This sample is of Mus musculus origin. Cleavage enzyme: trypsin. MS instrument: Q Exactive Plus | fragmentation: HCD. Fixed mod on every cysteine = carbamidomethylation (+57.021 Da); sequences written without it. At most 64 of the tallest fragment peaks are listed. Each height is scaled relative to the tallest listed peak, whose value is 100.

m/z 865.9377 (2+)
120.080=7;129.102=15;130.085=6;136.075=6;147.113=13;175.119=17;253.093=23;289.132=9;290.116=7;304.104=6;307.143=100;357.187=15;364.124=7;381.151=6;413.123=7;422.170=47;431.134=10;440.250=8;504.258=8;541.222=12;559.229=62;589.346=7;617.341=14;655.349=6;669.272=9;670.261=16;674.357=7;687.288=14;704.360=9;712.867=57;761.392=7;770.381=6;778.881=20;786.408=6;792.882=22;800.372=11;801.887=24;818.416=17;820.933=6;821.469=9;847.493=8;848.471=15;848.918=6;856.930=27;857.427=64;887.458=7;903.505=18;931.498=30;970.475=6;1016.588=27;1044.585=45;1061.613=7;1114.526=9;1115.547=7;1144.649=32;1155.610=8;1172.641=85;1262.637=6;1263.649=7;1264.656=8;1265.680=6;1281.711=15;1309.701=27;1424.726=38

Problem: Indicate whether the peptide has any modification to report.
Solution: The answer is no.

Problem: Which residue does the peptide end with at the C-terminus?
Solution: K = lysine.

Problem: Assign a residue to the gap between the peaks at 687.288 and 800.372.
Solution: With a residue mass of 113.084, leucine or isoleucine (L/I) matches the gap of 113.084.

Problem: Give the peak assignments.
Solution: [(120.080, "immonium F"), (129.102, "y1-H2O"), (130.085, "y1-NH3"), (147.113, "y1"), (253.093, "internal HD"), (289.132, "y2-H2O"), (290.116, "y2-NH3"), (307.143, "y2"), (357.187, "b3"), (381.151, "internal QHD"), (413.123, "internal HDC"), (422.170, "y3"), (504.258, "b4"), (541.222, "y4-H2O"), (559.229, "y4"), (589.346, "a5"), (617.341, "b5"), (655.349, "b12²⁺"), (669.272, "y5-H2O"), (670.261, "y5-NH3"), (674.357, "b6"), (687.288, "y5"), (704.360, "b13-NH3²⁺"), (712.867, "b13²⁺"), (761.392, "b7"), (778.881, "y14-H2O²⁺"), (792.882, "b14²⁺"), (800.372, "y6"), (818.416, "b8"), (856.930, "parent-H2O²⁺"), (857.427, "parent-NH3²⁺"), (903.505, "a9"), (931.498, "b9"), (970.475, "y8"), (1016.588, "a10"), (1044.585, "b10"), (1114.526, "y10"), (1144.649, "a11"), (1155.610, "b11-NH3"), (1172.641, "b11"), (1281.711, "a12"), (1309.701, "b12"), (1424.726, "b13")]

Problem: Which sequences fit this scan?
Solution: RAEFLGSGLLQHDCK
Assignment confidence: secure

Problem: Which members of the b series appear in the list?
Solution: b3, b4, b5, b6, b7, b8, b9, b10, b11, b12, b13 and b14.

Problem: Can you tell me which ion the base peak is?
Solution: m/z 307.143, ion y2, the last 2 residues (CK), charge 1+.

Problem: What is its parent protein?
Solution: Long-chain-fatty-acid--CoA ligase 6 (Acsl6, Q91WC3), residues 129 to 143.